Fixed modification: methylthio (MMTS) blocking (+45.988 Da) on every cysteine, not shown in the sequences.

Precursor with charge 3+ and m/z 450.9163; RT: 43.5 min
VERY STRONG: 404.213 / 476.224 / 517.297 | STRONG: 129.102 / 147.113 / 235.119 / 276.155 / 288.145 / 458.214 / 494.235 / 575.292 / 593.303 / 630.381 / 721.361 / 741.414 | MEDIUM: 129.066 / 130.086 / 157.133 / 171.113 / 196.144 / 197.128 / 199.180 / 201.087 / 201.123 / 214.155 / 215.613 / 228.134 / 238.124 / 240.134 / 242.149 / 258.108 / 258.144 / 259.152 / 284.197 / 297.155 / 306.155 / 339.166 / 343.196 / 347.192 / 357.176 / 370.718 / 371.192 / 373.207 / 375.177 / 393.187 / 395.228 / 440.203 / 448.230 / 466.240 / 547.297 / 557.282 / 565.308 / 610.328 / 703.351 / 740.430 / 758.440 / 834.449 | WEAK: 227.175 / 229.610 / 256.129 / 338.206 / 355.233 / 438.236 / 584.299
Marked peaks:
147.113	y1 +K
276.155	y2 +E
347.192	y3 +A
404.213	y4 +G
517.297	y5 +L
259.152	y5²⁺
630.381	y6 +I
758.440	y7 +Q
235.119	b2 +HP
306.155	b3 +A
393.187	b4 +S
494.235	b5 +T
593.303	b6 +V
297.155	b6²⁺
721.361	b7 +Q
834.449	b8 +I
129.102	y1-H2O
130.086	y1-NH3
258.144	y2-H2O
740.430	y7-H2O
741.414	y7-NH3
370.718	y7-H2O²⁺
288.145	b3-H2O
375.177	b4-H2O
476.224	b5-H2O
575.292	b6-H2O
703.351	b7-H2O
466.240	a5
565.308	a6
129.066	int(GA)
171.113	int(LG)
199.180	int(IL-CO)
201.087	int(AE)
201.123	int(TV)
214.155	int(QI-CO)
227.175	int(IL)
228.134	int(VQ)
242.149	int(QI)
256.129	int(PAS)
258.108	int(GAE)
284.197	int(ILG)
355.233	int(QIL)
357.176	int(PAST)
371.192	int(LGAE)
584.299	int(PASTVQ)
Best candidate: HPASTVQILGAEK [99%]
Matched intensity: 85% | Backbone bonds with an ion: 11 of 12 | Protein: Nop domain-containing protein (AXG93_3105s1200, A0A176WKQ4) | Residues: 407-419 | Organism: Marchantia polymorpha | Neutral mass: 1349.727 Da | Order not shown by the fragments: H1-P2

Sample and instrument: This one is from Marchantia polymorpha. The enzyme used for digestion was trypsin. Fragmentation was carried out by HCD, with Orbitrap Exploris 480 as the instrument.